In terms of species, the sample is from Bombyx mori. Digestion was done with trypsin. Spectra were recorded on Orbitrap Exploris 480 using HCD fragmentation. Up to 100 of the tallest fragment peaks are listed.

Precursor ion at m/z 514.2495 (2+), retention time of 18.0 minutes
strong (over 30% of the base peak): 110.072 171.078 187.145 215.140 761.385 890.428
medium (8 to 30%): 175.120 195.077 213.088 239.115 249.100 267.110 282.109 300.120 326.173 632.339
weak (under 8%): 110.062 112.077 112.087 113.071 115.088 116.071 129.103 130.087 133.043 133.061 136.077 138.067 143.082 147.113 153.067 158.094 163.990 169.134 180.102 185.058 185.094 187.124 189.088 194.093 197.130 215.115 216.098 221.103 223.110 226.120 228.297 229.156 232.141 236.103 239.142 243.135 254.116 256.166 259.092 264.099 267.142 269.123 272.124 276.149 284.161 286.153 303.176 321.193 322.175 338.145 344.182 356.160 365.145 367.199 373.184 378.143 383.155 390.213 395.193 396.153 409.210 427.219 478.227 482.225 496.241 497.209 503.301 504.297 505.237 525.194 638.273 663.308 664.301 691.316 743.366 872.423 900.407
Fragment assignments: 175.120 [y1], 303.176 [y2], 390.213 [y3], 503.301 [y4], 632.339 [y5], 761.385 [y6], 890.428 [y7], 267.110 [b2], 396.153 [b3], 525.194 [b4], 638.273 [b5], 158.094 [y1-17], 286.153 [y2-17], 373.184 [y3-17], 743.366 [y6-18], 872.423 [y7-18], 249.100 [b2-18], 378.143 [b3-18], 239.115 [a2], 505.237 [parent-18^2], 215.140 [internal EL-28], 216.098 [internal SQ], 243.135 [internal EL], 259.092 [internal EE], 110.072 [Imm-H], 112.087 [Imm-R-17]
Sequence: HEEELSQR
Confidence: 90%
Not ruled out: none in contention
PTMs: none; Elemental formula: C41H66N14O17; Calculated monoisotopic mass: 1026.4730 Da; Precursor mass error: +11.1 ppm; Bond coverage: 7 of 7; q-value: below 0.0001; Observed mass: 1026.484 Da; Residues whose order the peaks leave open: none